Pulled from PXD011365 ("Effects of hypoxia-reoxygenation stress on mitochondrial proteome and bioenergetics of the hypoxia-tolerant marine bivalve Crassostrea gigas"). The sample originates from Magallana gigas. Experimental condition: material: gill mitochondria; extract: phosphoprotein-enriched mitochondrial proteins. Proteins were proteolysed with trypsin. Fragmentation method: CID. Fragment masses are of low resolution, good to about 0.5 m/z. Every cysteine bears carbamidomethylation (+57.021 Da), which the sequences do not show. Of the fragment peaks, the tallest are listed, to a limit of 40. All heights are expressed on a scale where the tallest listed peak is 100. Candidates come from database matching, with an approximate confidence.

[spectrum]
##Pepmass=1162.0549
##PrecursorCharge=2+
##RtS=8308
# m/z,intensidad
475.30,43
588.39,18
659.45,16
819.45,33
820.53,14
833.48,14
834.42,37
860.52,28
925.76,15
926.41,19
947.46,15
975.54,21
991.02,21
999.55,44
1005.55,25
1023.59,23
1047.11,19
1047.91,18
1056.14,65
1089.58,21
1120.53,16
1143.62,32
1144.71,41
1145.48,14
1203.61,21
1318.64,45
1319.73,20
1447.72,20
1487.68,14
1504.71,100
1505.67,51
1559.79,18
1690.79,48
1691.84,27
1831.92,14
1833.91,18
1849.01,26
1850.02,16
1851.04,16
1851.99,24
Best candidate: LVLFCWGEDNNDSNAINTLK
Match confidence: near certain
Molecular formula: C101H155N27O34S | Calculated mass: 2322.0950 Da | Intensity explained: 66% | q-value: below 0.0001
Fragment assignments: y14 (1504.71); y18++ (1056.14); y14 isotope (1505.67); y15 (1690.79); y12 (1318.64); y17++ (999.55); y4 (475.30); b6 (819.45); y8 (860.52); y15 isotope (1691.84); b8 (1005.55); y10 (1089.58); y11 (1203.61); y9 (975.54); y13 (1447.72); y12 isotope (1319.73); y18-H2O++ (1047.11); y5 (588.39); b9 (1120.53); y6 (659.45); b6 isotope (820.53); b16-NH3 (1831.92); y14-NH3 (1487.68)